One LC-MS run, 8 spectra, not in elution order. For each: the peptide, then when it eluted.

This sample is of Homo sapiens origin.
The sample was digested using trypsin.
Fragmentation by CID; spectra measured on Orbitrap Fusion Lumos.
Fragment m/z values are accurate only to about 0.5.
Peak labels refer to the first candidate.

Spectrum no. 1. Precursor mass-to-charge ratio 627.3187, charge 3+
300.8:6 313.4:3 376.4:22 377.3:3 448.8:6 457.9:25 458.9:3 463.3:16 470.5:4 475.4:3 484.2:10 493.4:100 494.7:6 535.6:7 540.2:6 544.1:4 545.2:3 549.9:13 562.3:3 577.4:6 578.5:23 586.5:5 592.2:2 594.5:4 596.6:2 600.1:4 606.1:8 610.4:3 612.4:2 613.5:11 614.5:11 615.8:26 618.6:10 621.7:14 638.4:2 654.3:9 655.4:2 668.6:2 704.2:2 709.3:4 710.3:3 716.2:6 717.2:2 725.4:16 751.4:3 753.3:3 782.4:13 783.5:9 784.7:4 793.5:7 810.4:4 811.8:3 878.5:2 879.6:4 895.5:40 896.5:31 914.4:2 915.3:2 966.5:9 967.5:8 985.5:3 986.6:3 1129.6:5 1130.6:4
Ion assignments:
mz,ion
463.3,y2
751.4,y4
914.4,y5
457.9,y5^2
985.5,y6
493.4,y6^2
549.9,y7^2
578.5,y8^2
654.3,b3
725.4,b4
782.4,b5
895.5,b6
966.5,b7
1129.6,b8
709.3,b10^2
878.5,b6-17
376.4,y1 or y4^2
484.2,y6-18^2 or b7^2
621.7,precursor-18^3
655.4,b3 isotope
1130.6,b8 isotope
Top candidate: [+229.1629]-FYNAGLAYC[+47.9847]HSK[+229.1629]
Match confidence: 0.90
RT: 75.4 min

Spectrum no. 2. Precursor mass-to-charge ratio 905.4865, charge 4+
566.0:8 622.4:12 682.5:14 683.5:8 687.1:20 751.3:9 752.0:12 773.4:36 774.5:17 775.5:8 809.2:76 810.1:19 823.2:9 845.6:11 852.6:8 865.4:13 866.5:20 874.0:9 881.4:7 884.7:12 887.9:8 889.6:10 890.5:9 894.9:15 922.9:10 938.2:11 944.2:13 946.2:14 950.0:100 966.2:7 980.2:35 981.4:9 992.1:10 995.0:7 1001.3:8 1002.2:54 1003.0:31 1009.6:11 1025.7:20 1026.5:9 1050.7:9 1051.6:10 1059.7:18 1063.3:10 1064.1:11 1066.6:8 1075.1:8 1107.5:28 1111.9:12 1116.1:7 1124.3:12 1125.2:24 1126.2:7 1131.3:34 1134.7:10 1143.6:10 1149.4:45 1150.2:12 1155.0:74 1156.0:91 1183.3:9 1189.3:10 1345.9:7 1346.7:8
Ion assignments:
mz,ion
682.5,y6
1002.2,y19^2
1059.7,y20^2
1124.3,y21^2
1025.7,y26^3
773.4,b5
566.0,b6^2
622.4,b7^2
687.1,b8^2
809.2,b10^2
922.9,b12^2
966.2,b13^2
1009.6,b14^2
1075.1,b15^2
980.2,b23^3
1149.4,b28^3
683.5,y6 isotope
774.5,b5 isotope
Top candidate: [+229.1629]-AMIIDK[+229.1629]LEEDINSSMTNSTAASRPPVTLR
Match confidence: 0.99
RT: 138.9 min

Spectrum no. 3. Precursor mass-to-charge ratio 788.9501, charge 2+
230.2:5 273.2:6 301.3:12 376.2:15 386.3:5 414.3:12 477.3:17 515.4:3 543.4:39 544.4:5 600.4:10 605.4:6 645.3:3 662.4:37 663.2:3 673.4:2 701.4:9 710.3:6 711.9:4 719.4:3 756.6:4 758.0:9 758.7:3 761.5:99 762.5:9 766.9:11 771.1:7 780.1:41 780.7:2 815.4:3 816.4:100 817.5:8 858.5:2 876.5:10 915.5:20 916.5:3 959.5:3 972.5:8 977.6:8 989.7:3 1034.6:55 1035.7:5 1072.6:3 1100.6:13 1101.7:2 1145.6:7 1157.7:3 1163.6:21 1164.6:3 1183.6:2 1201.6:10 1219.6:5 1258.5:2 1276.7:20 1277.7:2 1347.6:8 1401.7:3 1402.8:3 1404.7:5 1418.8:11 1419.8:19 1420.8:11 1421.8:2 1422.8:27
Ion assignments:
mz,ion
376.2,y1
477.3,y2
605.4,y3
662.4,y4
761.5,y5
876.5,y6
977.6,y7
1034.6,y8
1163.6,y9
1276.7,y10
301.3,b1
414.3,b2
543.4,b3
600.4,b4
701.4,b5
816.4,b6
915.5,b7
972.5,b8
1100.6,b9
1201.6,b10
645.3,y4-17
858.5,y6-18
959.5,y7-18
1145.6,y9-18
1183.6,b10-18
273.2,a1
386.3,a2
515.4,a3
673.4,a5
1072.6,a9
780.1,precursor-18^2
544.4,b3 isotope
663.2,y4 isotope
762.5,y5 isotope
817.5,b6 isotope
916.5,b7 isotope
1035.7,y8 isotope
1101.7,b9 isotope
1164.6,y9 isotope
1277.7,y10 isotope
Top candidate: [+229.1629]-ALEGTDVGQTK[+229.1629]
Match confidence: 0.99
RT: 48.8 min

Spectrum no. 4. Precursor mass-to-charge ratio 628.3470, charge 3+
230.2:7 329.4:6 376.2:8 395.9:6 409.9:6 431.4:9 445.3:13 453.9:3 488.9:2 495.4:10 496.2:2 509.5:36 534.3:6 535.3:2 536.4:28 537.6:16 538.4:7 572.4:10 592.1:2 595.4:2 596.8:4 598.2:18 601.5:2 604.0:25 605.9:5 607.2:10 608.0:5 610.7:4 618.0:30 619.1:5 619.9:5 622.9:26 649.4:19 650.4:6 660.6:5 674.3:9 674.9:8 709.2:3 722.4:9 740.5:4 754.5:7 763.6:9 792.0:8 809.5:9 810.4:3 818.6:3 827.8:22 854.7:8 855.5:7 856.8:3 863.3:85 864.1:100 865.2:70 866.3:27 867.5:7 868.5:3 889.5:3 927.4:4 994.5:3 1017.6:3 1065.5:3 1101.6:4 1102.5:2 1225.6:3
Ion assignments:
mz,ion
376.2,y1
536.4,y2
649.4,y3
809.5,y4
994.5,y6
1065.5,y7
1225.6,y8
792.0,y9^2
818.6,b3
409.9,b3^2
889.5,b4
445.3,b4^2
1017.6,b5
509.5,b5^2
618.0,b7^2
674.3,b8^2
754.5,b9^2
650.4,y3 isotope
810.4,y4 isotope
Top candidate: [+229.1629]-AK[+229.1629]C[+57.0215]AQGC[+57.0215]IC[+57.0215]K[+229.1629]
Match confidence: 0.99
RT: 36.9 min

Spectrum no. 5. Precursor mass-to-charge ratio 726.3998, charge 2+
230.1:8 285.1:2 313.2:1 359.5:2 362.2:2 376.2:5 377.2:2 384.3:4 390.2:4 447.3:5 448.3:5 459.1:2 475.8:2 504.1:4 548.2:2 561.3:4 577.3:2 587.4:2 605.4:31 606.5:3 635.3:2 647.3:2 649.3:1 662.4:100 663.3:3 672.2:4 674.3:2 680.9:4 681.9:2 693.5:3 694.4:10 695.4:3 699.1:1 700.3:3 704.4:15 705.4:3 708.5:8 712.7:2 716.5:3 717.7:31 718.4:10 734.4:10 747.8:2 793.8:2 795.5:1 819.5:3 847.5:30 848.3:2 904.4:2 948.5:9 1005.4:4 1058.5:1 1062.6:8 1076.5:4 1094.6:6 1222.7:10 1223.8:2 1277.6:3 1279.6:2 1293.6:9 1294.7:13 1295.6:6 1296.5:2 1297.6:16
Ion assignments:
mz,ion
376.2,y1
447.3,y2
548.2,y3
605.4,y4
734.4,y5
847.5,y6
948.5,y7
1062.6,y8
390.2,b1
904.4,b6
1005.4,b7
1076.5,b8
716.5,y5-18
700.3,b4-18
1058.5,b8-18
362.2,a1
577.3,a3
819.5,a5
717.7,precursor-18^2
606.5,y4 isotope
848.3,y6 isotope
Top candidate: [+229.1629]-C[+57.0215]NTIEGTAK[+229.1629]
Match confidence: 0.99
RT: 36.5 min

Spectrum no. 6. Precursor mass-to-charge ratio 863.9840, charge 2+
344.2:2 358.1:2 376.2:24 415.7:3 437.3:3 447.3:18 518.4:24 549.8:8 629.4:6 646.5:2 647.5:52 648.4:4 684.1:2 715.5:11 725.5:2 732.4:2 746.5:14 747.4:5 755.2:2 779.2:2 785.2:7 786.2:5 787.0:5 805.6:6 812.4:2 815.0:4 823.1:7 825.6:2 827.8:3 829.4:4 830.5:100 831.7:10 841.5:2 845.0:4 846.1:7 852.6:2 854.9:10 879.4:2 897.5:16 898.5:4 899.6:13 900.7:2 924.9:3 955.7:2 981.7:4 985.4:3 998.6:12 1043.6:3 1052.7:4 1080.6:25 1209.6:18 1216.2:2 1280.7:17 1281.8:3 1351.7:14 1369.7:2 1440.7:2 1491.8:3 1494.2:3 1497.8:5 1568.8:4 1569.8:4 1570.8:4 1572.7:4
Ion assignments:
mz,ion
376.2,y1
447.3,y2
518.4,y3
647.5,y4
746.5,y5
897.5,y6
1369.7,y8
715.5,b3
830.5,b4
981.7,b5
1080.6,b6
1209.6,b7
1280.7,b8
1351.7,b9
629.4,y4-18
1052.7,a6
854.9,precursor-18^2
648.4,y4 isotope
747.4,y5 isotope
831.7,b4 isotope
898.5,y6 isotope
1281.8,b8 isotope
Top candidate: [+229.1629]-GAK[+229.1629]DC[+47.9847]VEAAK[+229.1629]
Match confidence: 0.90
RT: 42.1 min

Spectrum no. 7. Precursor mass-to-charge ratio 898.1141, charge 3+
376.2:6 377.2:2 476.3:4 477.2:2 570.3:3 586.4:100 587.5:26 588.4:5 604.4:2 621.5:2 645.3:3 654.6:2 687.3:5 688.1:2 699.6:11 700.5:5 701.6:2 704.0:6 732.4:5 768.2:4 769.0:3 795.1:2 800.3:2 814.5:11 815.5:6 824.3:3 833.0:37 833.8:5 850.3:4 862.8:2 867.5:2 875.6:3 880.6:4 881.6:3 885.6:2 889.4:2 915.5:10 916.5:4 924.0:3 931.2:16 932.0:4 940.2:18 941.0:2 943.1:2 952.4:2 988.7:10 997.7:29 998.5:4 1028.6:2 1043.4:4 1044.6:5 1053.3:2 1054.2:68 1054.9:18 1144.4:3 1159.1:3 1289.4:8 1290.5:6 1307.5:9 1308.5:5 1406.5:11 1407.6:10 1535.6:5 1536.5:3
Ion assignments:
mz,ion
376.2,y1
586.4,y3
699.6,y4
814.5,y5
915.5,y6
1028.6,y7
476.3,b2
604.4,b3
732.4,b4
1043.4,b6
1144.4,b7
1307.5,b8
1406.5,b9
1535.6,b10
833.0,b11^2
889.4,b12^2
940.2,b13^2
997.7,b14^2
1054.2,b15^2
1289.4,b8-18
931.2,b13-18^2
988.7,b14-18^2
587.5,y3 isotope
700.5,y4 isotope
815.5,y5 isotope
916.5,y6 isotope
1308.5,b8 isotope
1407.6,b9 isotope
1536.5,b10 isotope
Top candidate: [+229.1629]-M[+15.9949]VQQC[+47.9847]C[+57.0215]TYVEEITDLPIK[+229.1629]
Match confidence: 0.90
RT: 126.1 min

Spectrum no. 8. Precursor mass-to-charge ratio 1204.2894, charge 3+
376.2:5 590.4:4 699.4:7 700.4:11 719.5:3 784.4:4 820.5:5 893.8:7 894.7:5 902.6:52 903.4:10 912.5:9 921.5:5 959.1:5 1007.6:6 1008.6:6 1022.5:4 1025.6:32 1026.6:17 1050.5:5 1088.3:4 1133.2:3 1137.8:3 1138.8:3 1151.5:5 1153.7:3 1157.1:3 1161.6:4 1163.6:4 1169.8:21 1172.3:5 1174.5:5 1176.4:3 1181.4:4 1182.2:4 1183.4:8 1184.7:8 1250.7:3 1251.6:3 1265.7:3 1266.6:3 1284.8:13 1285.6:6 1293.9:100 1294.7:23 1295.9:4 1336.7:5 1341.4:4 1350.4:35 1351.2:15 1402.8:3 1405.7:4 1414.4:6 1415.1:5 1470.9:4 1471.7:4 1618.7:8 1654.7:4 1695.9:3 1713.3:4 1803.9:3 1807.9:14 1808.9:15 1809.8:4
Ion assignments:
mz,ion
376.2,y1
590.4,y3
719.5,y4
820.5,y5
921.5,y6
1050.5,y7
1151.5,y8
1265.7,y9
1336.7,y10
1803.9,y14
902.6,y14^2
959.1,y15^2
1088.3,y17^2
1293.9,y21^2
1350.4,y22^2
1414.4,y23^2
1470.9,y24^2
784.4,b7
912.5,b8
1025.6,b9
1250.7,b11
1807.9,b16
1618.7,b29^2
1284.8,y21-18^2
1007.6,b9-18
1026.6,b9 isotope
1266.6,y9 isotope
1808.9,b16 isotope
Top candidate: STLQQLLQLPQGEEEIPEQIANTETTEDVK[+229.1629]
Match confidence: 0.99
RT: 134.2 min